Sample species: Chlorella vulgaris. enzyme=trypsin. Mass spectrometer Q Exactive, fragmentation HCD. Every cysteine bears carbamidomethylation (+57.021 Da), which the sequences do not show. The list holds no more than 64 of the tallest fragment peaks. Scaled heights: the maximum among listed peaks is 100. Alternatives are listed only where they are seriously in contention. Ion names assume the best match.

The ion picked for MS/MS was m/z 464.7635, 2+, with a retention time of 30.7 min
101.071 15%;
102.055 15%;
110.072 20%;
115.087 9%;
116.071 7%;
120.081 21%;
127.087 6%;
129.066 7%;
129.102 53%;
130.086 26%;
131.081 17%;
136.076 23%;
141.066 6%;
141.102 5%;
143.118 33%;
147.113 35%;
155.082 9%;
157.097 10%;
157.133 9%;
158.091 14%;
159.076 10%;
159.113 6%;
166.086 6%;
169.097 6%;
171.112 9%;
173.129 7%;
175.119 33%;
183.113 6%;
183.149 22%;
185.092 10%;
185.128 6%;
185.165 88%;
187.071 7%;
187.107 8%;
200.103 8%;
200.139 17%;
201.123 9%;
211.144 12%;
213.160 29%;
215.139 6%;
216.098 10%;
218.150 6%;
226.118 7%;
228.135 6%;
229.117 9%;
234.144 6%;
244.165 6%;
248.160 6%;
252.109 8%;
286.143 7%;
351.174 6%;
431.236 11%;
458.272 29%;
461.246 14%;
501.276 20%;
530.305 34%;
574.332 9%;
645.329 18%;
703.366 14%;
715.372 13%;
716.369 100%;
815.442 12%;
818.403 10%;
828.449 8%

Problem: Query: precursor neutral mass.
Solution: Applying (m/z − 1.00728) × 2 yields 927.512 Da.

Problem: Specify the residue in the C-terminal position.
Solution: Arginine, written R.

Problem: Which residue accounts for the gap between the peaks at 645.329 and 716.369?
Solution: They sit 71.040 apart, and that matches alanine (A) (residue mass 71.037).

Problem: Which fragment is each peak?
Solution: 175.119 y1+ +R; 431.236 y4+ +QAG; 530.305 y5+ +V; 645.329 y6+ +D; 716.369 y7+ +A; 815.442 y8+ +V; 213.160 b2+ +LV; 158.091 y1-NH3+; 185.165 a2+; 101.071 imm Q

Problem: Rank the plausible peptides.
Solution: LVADVQAGR (confidence 99%)

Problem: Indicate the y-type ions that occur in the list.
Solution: y1, y4, y5, y6, y7 and y8.